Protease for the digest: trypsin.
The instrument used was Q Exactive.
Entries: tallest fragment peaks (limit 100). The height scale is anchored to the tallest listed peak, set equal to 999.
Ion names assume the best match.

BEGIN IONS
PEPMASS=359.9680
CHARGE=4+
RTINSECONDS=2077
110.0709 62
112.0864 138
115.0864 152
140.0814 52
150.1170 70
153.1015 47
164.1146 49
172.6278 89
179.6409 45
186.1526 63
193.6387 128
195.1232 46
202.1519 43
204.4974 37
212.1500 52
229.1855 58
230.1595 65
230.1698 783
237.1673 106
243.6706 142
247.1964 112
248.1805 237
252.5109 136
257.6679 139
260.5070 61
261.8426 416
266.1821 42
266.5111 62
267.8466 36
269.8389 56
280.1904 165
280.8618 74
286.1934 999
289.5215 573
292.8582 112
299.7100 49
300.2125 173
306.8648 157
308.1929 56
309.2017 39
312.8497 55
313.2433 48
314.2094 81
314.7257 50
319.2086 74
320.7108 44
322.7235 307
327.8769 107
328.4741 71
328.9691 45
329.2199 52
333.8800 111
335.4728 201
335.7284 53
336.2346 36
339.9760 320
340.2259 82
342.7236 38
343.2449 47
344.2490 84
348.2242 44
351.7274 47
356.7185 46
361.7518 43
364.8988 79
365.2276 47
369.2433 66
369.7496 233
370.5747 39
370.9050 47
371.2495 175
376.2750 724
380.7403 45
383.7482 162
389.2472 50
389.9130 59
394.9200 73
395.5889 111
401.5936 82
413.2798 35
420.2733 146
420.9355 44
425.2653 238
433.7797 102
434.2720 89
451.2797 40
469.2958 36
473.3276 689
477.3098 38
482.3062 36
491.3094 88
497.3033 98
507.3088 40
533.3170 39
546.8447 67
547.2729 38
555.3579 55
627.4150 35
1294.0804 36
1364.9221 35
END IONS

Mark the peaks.
intact tag at 230.1698 | y1 at 376.2750 | y2 at 473.3276 | b4^3 at 261.8426 | p-98^4 at 335.4728 | b4-17^2 at 383.7482 | b2^2 at 257.6679 | immonium R-17 at 112.0864 | b1^2 at 193.6387 | y2^2 at 237.1673 | b5-98^2 at 433.7797 | b2-17 at 497.3033 | b3^2 at 314.2094 | y6-98^2 at 477.3098 | b6-98^2 at 482.3062 | y5-98^2 at 413.2798 | b3 at 627.4150

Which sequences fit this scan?
(tmt)-RQLRT(ph)PK(tmt)
Certainty: 99%

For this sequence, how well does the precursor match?
theoretical_mz=359.9680; error=-0.1 ppm.